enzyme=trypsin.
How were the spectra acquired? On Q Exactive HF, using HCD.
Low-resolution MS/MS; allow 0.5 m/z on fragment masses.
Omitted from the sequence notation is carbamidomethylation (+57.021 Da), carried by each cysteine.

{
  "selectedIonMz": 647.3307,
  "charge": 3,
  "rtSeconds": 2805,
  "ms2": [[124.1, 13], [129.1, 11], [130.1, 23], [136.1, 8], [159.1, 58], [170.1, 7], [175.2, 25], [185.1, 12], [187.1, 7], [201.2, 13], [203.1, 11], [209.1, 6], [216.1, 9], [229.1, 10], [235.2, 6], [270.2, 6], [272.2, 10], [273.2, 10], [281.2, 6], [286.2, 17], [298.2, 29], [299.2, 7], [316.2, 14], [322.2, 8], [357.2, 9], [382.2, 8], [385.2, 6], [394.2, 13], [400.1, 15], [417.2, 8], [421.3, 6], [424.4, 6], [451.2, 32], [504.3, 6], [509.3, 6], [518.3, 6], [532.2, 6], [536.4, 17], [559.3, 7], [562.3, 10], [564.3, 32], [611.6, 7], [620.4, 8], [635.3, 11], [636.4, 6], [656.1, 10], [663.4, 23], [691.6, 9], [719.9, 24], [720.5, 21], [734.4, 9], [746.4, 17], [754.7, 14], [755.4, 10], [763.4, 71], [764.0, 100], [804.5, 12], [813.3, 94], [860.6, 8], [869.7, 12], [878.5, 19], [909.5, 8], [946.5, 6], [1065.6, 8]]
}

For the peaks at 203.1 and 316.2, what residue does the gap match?
Observed difference: 113.1. Matching residue: leucine or isoleucine (L/I). Residue mass: 113.1.

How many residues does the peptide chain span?
Its length is 18 residues.

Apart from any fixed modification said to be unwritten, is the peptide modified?
Negative.

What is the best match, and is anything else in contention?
{"DSLVSGAAHREEELSALR": 0.99}

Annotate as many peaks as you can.
mz,ion
813.3,y(15)++
763.4,y(14)++
298.2,b(3)-H2O
175.2,y(1)
719.9,y(13)++
316.2,b(3)
185.1,b(2)-H2O
869.7,y(16)++
203.1,b(2)
656.1,y(11)++
562.3,b(11)++
691.6,y(12)++ or b(13)++
860.6,y(16)-H2O++
620.4,y(10)++
270.2,y(2)-H2O
946.5,y(8)

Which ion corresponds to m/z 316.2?
The ion b(3) gives the peak at m/z 316.2; it corresponds to the first 3 residues (DSL), charge 1+.

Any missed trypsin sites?
1, C-terminal to R10.

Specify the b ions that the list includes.
b2, b3 and b11.